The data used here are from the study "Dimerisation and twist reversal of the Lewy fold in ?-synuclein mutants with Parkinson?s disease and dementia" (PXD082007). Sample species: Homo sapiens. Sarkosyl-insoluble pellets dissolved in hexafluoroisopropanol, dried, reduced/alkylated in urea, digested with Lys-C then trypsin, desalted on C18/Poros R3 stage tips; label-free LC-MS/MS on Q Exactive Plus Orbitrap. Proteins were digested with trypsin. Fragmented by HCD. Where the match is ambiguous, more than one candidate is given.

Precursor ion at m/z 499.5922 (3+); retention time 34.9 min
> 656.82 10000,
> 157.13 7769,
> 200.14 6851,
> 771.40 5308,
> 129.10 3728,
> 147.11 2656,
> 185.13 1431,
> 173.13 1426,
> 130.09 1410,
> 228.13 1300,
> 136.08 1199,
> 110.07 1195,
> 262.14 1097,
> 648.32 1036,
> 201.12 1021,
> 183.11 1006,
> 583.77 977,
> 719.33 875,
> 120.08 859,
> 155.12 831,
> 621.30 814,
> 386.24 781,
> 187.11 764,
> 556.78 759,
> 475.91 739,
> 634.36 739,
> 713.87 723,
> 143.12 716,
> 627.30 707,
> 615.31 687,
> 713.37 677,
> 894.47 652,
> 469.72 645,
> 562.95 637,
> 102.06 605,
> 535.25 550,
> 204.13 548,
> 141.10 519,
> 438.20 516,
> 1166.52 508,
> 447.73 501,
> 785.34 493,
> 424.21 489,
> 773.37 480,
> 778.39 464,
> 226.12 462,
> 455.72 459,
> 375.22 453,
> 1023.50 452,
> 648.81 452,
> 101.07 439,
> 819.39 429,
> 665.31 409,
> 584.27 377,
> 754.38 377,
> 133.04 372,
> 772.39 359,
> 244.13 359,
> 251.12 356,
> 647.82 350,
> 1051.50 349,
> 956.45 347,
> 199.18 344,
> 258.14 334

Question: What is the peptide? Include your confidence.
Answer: AIAERHGNLC(+57.02)LDK
Reliability: almost certain

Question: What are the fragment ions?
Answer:
  147.11 y1
  262.14 y2
  375.22 y3
  535.25 y4
  956.45 y8
  556.78 y9 2+
  621.30 y10 2+
  656.82 y11 2+
  713.37 y12 2+
  475.91 y12 3+
  185.13 b2
  129.10 y1-H2O
  130.09 y1-NH3
  244.13 y2-H2O
  647.82 y11-H2O 2+
  648.32 y11-NH3 2+
  157.13 a2
  200.14 internal-NL-CO
  228.13 internal-NL
  102.06 E immonium
  110.07 H immonium
  133.04 C(cam) immonium
  713.87 y12 2+ iso1